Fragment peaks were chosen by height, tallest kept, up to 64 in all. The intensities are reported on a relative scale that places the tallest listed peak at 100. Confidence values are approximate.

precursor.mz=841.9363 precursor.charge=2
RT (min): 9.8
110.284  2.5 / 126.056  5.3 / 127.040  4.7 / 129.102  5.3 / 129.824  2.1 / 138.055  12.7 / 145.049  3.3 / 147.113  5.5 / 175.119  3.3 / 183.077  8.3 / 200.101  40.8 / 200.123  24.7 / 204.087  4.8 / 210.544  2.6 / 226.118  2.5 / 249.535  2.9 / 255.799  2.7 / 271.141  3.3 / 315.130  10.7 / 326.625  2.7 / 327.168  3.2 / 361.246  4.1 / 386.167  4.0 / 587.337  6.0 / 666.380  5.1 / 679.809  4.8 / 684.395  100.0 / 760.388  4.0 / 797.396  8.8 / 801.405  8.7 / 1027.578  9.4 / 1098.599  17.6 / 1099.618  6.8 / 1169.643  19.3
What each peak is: 147.113 y1 +K; 361.246 y3 +TI; 587.337 y5 +PE; 684.395 y6 +P; 1027.578 y9 +TNK; 1098.599 y10 +A; 1169.643 y11 +A; 200.101 b2 +AQ; 271.141 b3 +A; 129.102 y1-H2O; 666.380 y6-H2O; 183.077 b2-NH3; 760.388 b15-NH3(2+); 315.130 int. ANE; 386.167 int. ANEA
Peptide matches:
- AQANEAATNKPPETIK (99%)
PTMs: none
Molecular formula: C71H119N21O26
Precursor mass error: -3.2 ppm
Matched intensity: 69%
Backbone bonds with an ion: 9 of 15
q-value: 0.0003
From protein: 26S proteasome non-ATPase regulatory subunit 4 (409609, A0A7M7R3T3)
Protein positions: 238-253
Observed mass: 1681.858 Da
Order taken from the database: A1-Q2, N4-E5, T8-K10, P12-E13, T14-I15

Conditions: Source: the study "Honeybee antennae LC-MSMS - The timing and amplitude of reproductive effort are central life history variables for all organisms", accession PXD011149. Taxonomy: Apis mellifera. Digestion of the proteins employed trypsin. Data acquired on Q Exactive.